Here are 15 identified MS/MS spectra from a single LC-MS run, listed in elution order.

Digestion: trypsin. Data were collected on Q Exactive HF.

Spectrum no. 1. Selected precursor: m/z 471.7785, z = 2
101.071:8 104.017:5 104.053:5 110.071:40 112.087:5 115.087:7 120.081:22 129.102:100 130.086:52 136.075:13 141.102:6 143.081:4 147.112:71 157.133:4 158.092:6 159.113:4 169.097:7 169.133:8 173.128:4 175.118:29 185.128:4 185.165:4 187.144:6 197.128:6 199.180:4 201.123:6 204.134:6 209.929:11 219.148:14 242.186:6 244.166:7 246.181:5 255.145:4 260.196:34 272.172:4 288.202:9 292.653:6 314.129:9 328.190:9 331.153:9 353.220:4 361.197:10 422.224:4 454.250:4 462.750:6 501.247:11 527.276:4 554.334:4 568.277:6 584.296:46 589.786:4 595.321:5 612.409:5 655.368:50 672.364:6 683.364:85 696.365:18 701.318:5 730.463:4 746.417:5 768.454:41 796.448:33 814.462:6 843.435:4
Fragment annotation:
ion	m/z
y1 +K	147.11
y2 +L	260.20
y6	612.41
b2 +C[+71.0371]R	331.15
b4 +PV	527.28
b5 +G	584.30
b5++	292.65
b6 +V	683.36
b7 +L	796.45
y1-H2O	129.10
y1-NH3	130.09
y2-H2O	242.19
b2-NH3	314.13
a6	655.37
a7	768.45
int(PVGV)	353.22
R-NH3 immonium	112.09
Interpretation: C[+71.0371]RPVGVLK - 0.90

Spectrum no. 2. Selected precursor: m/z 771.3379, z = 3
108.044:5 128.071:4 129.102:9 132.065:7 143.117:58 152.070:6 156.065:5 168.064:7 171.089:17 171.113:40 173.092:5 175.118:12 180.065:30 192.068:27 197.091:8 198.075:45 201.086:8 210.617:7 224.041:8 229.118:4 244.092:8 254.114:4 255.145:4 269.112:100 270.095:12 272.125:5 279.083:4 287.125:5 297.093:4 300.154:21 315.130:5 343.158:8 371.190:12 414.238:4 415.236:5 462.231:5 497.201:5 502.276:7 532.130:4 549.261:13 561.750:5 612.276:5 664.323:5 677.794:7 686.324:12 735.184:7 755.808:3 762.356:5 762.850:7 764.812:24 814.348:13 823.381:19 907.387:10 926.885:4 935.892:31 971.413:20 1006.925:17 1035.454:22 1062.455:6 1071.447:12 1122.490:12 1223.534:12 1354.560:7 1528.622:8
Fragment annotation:
ion	m/z
y1 +R	175.12
y4 +GTE	462.23
y5 +S	549.26
y6 +H	686.32
y7 +H	823.38
y9 +PD	1035.45
y10 +S	1122.49
y10++	561.75
y11 +T	1223.53
y11++	612.28
y12 +M	1354.56
y12++	677.79
y13 +C[+71.0371]	1528.62
y13++	764.81
y14++ +V	814.35
y16++ +GE	907.39
y17++ +G	935.89
y18++ +A	971.41
y19++ +A	1006.93
y20++ +E	1071.45
b2 +AV	171.11
b3 +E	300.15
b4 +A	371.19
y13-H2O++	755.81
y17-H2O++	926.89
y20-H2O++	1062.46
a2	143.12
int(EA-CO)	173.09
int(EA)	201.09
int(VE)	229.12
int(GGE)	244.09
int(EAA-H2O)	254.11
int(EAA)	272.13
int(AGGE)	315.13
int(GGEV)	343.16
Interpretation: AVEAAGGEVC[+71.0371]MTSPDHHSGTER - 0.90

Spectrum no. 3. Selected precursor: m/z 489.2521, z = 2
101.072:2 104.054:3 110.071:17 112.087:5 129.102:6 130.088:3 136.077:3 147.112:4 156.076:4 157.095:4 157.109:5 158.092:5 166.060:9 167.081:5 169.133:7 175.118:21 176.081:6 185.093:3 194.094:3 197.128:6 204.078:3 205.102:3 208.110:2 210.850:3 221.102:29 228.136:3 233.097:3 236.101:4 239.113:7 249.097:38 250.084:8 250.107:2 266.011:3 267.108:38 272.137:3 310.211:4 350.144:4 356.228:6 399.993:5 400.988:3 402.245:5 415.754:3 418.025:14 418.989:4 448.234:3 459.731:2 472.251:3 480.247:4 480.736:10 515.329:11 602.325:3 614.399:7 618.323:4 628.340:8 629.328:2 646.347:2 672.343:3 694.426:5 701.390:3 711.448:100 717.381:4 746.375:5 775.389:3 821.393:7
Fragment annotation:
ion	m/z
y1 +R	175.12
y4 +AAM	448.23
y7 +PFE	821.39
b6	672.34
y1-H2O	157.11
y1-NH3	158.09
precursor-H2O++	480.25
precursor-NH3++	480.74
M immonium	104.05
R-NH3 immonium	112.09
Interpretation: RPFEAAMR - 0.90
Chemical formula: C42H68N14O11S; Order not shown by the fragments: P2-E4

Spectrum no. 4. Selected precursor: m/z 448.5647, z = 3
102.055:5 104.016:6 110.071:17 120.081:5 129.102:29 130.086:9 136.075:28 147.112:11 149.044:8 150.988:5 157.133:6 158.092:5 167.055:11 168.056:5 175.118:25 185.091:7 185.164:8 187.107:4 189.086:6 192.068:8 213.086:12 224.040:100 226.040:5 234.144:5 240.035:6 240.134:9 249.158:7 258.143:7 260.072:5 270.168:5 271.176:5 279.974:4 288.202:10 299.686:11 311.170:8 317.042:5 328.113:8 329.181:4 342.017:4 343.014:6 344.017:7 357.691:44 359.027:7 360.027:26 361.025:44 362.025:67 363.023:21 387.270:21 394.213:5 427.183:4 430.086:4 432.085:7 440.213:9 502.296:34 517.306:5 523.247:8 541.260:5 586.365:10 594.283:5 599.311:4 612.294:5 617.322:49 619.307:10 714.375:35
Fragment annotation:
ion	m/z
y1 +R	175.12
y2 +I	288.20
y3 +V	387.27
y4 +D	502.30
y5 +D	617.32
y6 +P	714.38
y6++	357.69
b2 +EK	258.14
y1-NH3	158.09
y2-NH3	271.18
y5-H2O	599.31
b2-H2O	240.13
b3-H2O++	185.09
b4-H2O	440.21
b5-H2O	541.26
b6-H2O	612.29
a1	102.06
int(KEA-H2O)	311.17
int(PDD)	328.11
int(KEA)	329.18
int(PDDV)	427.18
Interpretation: EKEATAPDDVIR - 0.98
Chemical formula: C56H94N16O22; Order not shown by the fragments: E1-K2, E3-A6

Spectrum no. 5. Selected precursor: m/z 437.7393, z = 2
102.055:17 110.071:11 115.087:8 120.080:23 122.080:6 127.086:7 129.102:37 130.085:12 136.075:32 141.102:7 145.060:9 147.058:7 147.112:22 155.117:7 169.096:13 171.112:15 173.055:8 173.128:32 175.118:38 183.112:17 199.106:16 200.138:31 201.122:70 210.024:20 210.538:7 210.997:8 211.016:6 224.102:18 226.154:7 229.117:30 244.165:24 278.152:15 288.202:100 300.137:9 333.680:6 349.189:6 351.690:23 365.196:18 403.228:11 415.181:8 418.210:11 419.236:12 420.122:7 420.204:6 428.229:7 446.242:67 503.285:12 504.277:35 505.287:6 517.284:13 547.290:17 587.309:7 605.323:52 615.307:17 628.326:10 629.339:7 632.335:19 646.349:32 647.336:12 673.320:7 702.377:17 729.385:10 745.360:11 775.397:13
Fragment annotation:
ion	m/z
y1 +K	147.11
y2 +M	278.15
y3 +A	349.19
y4 +P	446.24
y5 +T	547.29
y7 +EV	775.40
b2 +VE	229.12
y1-H2O	129.10
y1-NH3	130.09
y4-H2O	428.23
a2	201.12
int(PAM)	300.14
E immonium	102.06
Interpretation: VEVTPAMK - 0.99
Chemical formula: C38H67N9O12S; Order not shown by the fragments: none

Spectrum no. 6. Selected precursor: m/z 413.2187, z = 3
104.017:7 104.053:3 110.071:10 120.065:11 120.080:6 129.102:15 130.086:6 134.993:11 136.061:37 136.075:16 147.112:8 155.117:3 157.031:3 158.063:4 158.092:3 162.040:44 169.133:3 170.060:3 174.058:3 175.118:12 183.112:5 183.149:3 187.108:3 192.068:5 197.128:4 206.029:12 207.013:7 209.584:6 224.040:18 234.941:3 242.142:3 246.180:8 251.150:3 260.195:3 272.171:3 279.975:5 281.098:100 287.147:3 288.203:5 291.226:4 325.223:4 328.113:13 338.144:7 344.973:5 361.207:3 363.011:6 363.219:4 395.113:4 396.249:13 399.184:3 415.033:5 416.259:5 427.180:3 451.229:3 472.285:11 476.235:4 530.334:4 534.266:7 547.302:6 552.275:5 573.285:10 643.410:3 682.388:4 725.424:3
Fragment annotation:
ion	m/z
y1 +K	147.11
y2 +V	246.18
y3 +D	361.21
y4 +D	476.24
y5 +P	573.29
y5++	287.15
b3 +AEH	338.14
b4 +L	451.23
b5 +T	552.28
y1-H2O	129.10
y1-NH3	130.09
b5-H2O	534.27
H immonium	110.07
Interpretation: AEHLTLPDDVK - 0.90
Chemical formula: C54H88N14O19; Order not shown by the fragments: A1-H3

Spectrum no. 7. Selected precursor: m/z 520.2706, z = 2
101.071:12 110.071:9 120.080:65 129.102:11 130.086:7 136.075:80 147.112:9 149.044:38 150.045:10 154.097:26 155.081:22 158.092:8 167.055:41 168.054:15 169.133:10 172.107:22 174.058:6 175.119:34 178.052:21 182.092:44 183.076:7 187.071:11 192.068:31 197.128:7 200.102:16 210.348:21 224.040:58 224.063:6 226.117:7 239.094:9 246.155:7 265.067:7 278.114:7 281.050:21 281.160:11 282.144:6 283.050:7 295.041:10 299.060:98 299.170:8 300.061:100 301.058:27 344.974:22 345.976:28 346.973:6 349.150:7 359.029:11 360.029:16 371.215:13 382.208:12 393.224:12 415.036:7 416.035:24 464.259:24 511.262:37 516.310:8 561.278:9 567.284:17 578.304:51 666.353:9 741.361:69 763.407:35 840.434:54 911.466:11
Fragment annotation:
ion	m/z
y1 +R	175.12
y2 +A	246.16
y3 +F	393.22
y4 +A	464.26
y5 +N	578.30
y6 +Y	741.36
y7 +V	840.43
y8 +A	911.47
b2 +QA	200.10
b3 +V	299.17
y1-NH3	158.09
y5-NH3	561.28
b2-H2O	182.09
b2-NH3	183.08
b3-H2O	281.16
b3-NH3	282.14
a1	101.07
a2	172.11
precursor-H2O++	511.26
int(YN)	278.11
int(YNA)	349.15
F immonium	120.08
Y immonium	136.08
Interpretation: QAVYNAFAR - 0.99
Chemical formula: C47H70N14O13; Order not shown by the fragments: none

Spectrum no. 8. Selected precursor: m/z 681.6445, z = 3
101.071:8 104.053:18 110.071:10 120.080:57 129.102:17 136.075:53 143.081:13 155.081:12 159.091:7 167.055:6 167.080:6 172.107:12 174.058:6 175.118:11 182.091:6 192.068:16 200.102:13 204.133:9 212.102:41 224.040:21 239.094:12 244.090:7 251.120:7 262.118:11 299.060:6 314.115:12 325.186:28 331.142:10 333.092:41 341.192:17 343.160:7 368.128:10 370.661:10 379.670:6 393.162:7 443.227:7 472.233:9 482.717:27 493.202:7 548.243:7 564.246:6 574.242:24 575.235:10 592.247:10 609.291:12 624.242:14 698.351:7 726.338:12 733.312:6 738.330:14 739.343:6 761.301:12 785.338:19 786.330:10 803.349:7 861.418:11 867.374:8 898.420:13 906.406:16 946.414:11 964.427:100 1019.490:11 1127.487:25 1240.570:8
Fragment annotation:
ion	m/z
y2 +GK	204.13
y3 +H	341.19
y4 +M	472.23
y5 +H	609.29
y6 +E	738.33
y7 +E	867.37
y8 +P	964.43
y8++	482.72
y9 +Y	1127.49
y9++	564.25
y10 +L	1240.57
y12++ +PN	726.34
b2 +QA	200.10
b3 +M	331.14
b5 +FN	592.25
b7 +PN	803.35
y1-H2O	129.10
y8-H2O	946.41
b2-H2O	182.09
b3-NH3	314.12
b5-H2O	574.24
b7-H2O	785.34
b7-NH3	786.33
b8-H2O	898.42
a1	101.07
a2	172.11
int(NP)	212.10
int(FN)	262.12
int(PNL)	325.19
int(PEEH)	493.20
int(PEEHM)	624.24
int(PEEHMH)	761.30
M immonium	104.05
H immonium	110.07
F immonium	120.08
Y immonium	136.08
Interpretation: QAMFNPNLYPEEHMHGK - 0.99
Chemical formula: C90H131N25O26S2; Order not shown by the fragments: Q1-A2, F4-N5, P6-N7, G16-K17

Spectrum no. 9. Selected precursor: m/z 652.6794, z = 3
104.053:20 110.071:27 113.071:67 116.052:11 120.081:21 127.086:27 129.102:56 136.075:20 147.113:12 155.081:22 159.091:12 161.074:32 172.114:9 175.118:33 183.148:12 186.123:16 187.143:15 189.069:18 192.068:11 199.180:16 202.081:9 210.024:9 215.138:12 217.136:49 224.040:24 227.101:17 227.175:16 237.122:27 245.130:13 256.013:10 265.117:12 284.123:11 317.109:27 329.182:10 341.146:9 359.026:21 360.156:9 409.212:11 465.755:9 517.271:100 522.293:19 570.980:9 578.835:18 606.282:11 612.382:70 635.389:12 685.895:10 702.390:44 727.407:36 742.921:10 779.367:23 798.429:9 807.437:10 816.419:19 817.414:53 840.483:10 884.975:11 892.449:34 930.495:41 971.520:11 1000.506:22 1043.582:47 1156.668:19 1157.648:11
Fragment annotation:
ion	m/z
y1 +R	175.12
y5	517.27
y7 +GK	702.39
y8 +D	817.41
y8++	409.21
y9 +I	930.50
y9++	465.76
y10 +L	1043.58
y10++	522.29
y11 +I	1156.67
y11++	578.84
y12++ +L	635.39
y13++ +T	685.90
y14++ +N	742.92
y15++ +E	807.44
y16+++ +P	570.98
b2 +GM	189.07
y15-H2O++	798.43
a2	161.07
int(GPE)	284.12
int(NTL)	329.18
int(PEN)	341.15
M immonium	104.05
Interpretation: GMGPENTLILIDGKPASSR - 0.99
Chemical formula: C83H142N24O28S; Order not shown by the fragments: G1-M2, G13-K14, P15-S18

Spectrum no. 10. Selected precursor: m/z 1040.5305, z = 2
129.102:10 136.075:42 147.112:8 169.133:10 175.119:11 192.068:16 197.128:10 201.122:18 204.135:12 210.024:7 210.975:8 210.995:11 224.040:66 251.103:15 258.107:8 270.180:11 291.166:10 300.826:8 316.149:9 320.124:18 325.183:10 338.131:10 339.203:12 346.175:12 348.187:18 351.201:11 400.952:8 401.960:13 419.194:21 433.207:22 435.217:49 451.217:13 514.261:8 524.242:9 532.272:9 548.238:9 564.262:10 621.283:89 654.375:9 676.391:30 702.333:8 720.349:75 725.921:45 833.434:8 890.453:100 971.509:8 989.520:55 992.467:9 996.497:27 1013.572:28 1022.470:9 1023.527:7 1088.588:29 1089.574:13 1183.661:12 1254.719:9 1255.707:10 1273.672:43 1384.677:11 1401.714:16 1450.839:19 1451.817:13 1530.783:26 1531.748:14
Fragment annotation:
ion	m/z
y1 +K	147.11
y2 +G	204.14
y3 +S	291.17
y4 +G	348.19
y5 +S	435.22
y6 +E	564.26
y7 +G	621.28
y8 +V	720.35
y9 +I	833.43
y10 +G	890.45
y11 +V	989.52
y12 +V	1088.59
y14 +GQ	1273.67
y15 +Q	1401.71
y16 +E	1530.78
b2 +IS	201.12
b4 +YS	451.22
b9	992.47
y1-H2O	129.10
y8-H2O	702.33
y11-H2O	971.51
b3-H2O	346.18
b4-H2O	433.21
b5-H2O	532.27
int(SY)	251.10
int(EQ)	258.11
int(VGI)	270.18
int(SVE)	316.15
int(SYS-H2O)	320.12
int(SYS)	338.13
Y immonium	136.08
Interpretation: ISYSVEQGQVVGIVGESGSGK - 0.99
Chemical formula: C89H146N24O33; Order not shown by the fragments: I1-S2, Y3-S4, G8-Q9

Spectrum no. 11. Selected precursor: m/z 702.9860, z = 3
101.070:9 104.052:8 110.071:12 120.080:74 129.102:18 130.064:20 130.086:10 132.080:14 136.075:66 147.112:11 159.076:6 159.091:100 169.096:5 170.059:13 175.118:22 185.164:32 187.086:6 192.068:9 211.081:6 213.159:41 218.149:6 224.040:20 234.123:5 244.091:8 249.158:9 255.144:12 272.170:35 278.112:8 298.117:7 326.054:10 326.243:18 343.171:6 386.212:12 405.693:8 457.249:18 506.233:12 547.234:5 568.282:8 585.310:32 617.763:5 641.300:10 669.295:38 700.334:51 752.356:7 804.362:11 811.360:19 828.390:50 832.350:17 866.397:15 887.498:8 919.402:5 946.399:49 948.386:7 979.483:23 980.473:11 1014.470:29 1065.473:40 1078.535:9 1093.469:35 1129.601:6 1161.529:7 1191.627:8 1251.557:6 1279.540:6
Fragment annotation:
ion	m/z
y1 +R	175.12
y2 +P	272.17
y3 +N	386.21
y4 +A	457.25
y5 +Q	585.31
y6 +D	700.33
y7 +Q	828.39
y8 +W	1014.47
y9 +F	1161.53
b3 +RGE	343.17
b4 +Y	506.23
b5 +Y	669.30
b6 +Y	832.35
b7 +N	946.40
b8 +F	1093.47
b8++	547.23
b9 +W	1279.54
y2-NH3	255.14
y5-NH3	568.28
y7-NH3	811.36
y7-H2O++	405.69
a5	641.30
a6	804.36
a8	1065.47
a9	1251.56
int(QD)	244.09
int(YN)	278.11
Q immonium	101.07
F immonium	120.08
Y immonium	136.08
W immonium	159.09
Interpretation: RGEYYYNFWQDQANPR - 0.99
Chemical formula: C96H127N27O28; Order not shown by the fragments: R1-E3

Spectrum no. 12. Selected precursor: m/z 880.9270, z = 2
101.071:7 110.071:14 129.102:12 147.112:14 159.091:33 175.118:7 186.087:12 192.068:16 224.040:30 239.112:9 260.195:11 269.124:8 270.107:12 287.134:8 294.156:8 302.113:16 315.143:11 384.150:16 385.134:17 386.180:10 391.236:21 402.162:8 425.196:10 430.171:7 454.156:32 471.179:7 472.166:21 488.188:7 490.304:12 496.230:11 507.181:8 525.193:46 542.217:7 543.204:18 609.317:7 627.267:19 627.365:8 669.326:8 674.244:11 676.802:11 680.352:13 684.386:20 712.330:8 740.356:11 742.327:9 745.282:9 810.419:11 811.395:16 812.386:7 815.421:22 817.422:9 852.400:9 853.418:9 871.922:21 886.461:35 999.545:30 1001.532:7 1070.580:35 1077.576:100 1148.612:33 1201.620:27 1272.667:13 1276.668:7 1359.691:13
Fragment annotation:
ion	m/z
y1 +K	147.11
y2 +L	260.20
y3 +M	391.24
y4 +V	490.30
y5 +H	627.37
y6 +G	684.39
y7 +M	815.42
y8 +A	886.46
y9 +L	999.55
y10 +A	1070.58
y11 +M	1201.62
y12 +A	1272.67
y13 +S	1359.69
y13++	680.35
b2 +QG	186.09
b3 +T	287.13
b4 +D	402.16
y1-H2O	129.10
b3-H2O	269.12
b3-NH3	270.11
b4-H2O	384.15
b4-NH3	385.13
b5-H2O	471.18
b5-NH3	472.17
b6-H2O	542.22
b6-NH3	543.20
b7-NH3	674.24
b8-NH3	745.28
b13-H2O++	627.27
b14-H2O++	676.80
b15-H2O++	742.33
a1	101.07
precursor-H2O++	871.92
int(GHV)	294.16
int(MGHV)	425.20
H immonium	110.07
Interpretation: QGTDSAMALAMGHVMLK - 0.99
Chemical formula: C73H125N21O23S3; Order not shown by the fragments: Q1-G2

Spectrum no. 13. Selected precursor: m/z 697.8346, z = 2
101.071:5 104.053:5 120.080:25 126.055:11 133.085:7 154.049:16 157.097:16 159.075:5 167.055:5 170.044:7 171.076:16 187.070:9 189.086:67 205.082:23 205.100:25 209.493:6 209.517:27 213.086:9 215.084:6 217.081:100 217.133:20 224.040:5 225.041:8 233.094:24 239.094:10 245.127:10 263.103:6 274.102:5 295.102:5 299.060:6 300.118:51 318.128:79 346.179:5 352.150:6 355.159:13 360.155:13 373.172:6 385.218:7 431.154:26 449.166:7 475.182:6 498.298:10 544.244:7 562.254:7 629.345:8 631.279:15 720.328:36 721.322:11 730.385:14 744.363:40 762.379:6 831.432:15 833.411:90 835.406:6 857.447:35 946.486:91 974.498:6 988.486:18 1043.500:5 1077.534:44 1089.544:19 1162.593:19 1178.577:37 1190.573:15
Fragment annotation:
ion	m/z
y2 +DA	205.08
y3 +F	352.15
y6 +RDP	720.33
y7 +L	833.41
y8 +I	946.49
y9 +M	1077.53
y10 +T	1178.58
b2 +SE	217.08
b3 +T	318.13
b4 +M	449.17
b5 +I	562.25
b7 +LR	831.43
b9 +DP	1043.50
b10 +F	1190.57
y2-H2O	187.07
b3-H2O	300.12
b4-H2O	431.15
b5-H2O	544.24
a2	189.09
a10	1162.59
int(TM-CO)	205.10
int(DP)	213.09
int(TM-H2O)	215.08
int(PF-CO)	217.13
int(TM)	233.09
int(PF)	245.13
int(FD)	263.10
int(TMI)	346.18
int(DPF)	360.16
int(LRD)	385.22
int(DPFD)	475.18
int(ILRD)	498.30
M immonium	104.05
F immonium	120.08
Interpretation: SETMILRDPFDA - 0.99
Chemical formula: C60H95N15O21S; Order not shown by the fragments: S1-E2, D8-P9, D11-A12

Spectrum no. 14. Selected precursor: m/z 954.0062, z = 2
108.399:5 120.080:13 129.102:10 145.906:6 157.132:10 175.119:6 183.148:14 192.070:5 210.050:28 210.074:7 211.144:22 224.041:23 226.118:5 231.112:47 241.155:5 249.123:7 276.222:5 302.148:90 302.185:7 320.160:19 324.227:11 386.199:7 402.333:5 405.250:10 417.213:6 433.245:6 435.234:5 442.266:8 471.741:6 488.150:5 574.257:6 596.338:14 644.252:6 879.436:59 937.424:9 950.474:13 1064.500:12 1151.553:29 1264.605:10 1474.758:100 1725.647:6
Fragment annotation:
ion	m/z
y1 +R	175.12
y3 +PY	435.23
y7	879.44
y8 +A	950.47
y10 +SN	1151.55
y13 +PLL	1474.76
b2 +FT	249.12
b3 +A	320.16
b4 +I	433.25
b2-H2O	231.11
b3-H2O	302.15
a4	405.25
int(IP-CO)	183.15
int(IP)	211.14
int(IPL)	324.23
int(PLLSNA)	596.34
F immonium	120.08
Interpretation: FTAIPLLSNAPPYSPYR - 0.99
Chemical formula: C91H135N21O24; Order not shown by the fragments: F1-T2, P5-L7, S8-N9, P11-S14, P15-Y16

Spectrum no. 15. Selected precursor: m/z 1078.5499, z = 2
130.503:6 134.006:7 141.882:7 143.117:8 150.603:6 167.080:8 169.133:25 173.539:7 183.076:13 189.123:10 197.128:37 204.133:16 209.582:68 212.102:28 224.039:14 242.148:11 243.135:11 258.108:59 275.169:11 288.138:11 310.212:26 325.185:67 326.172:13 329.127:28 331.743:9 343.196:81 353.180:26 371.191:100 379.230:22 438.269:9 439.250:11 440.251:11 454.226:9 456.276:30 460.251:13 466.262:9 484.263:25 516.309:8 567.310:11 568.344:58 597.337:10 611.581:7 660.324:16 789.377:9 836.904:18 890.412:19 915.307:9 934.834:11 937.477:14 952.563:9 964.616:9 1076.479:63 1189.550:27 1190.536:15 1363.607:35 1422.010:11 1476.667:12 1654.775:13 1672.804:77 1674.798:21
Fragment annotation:
ion	m/z
y2 +GK	204.13
y3 +A	275.17
y5 +NA	460.25
y7 +AE	660.32
y8 +E	789.38
y9 +T	890.41
y11 +GE	1076.48
y12 +I	1189.55
y13 +C[+71.0371]	1363.61
y14 +L	1476.67
y16 +PV	1672.80
y16++	836.90
b3 +EAG	258.11
b4 +L	371.19
y16-H2O	1654.78
b2-H2O	183.08
b4-H2O	353.18
b5-H2O	466.26
a4	343.20
int(AGL)	242.15
int(IPV)	310.21
int(PVLC[+71.0371]I)	597.34
Interpretation: EAGLIPVLC[+71.0371]IGETEAENAAGK - 0.90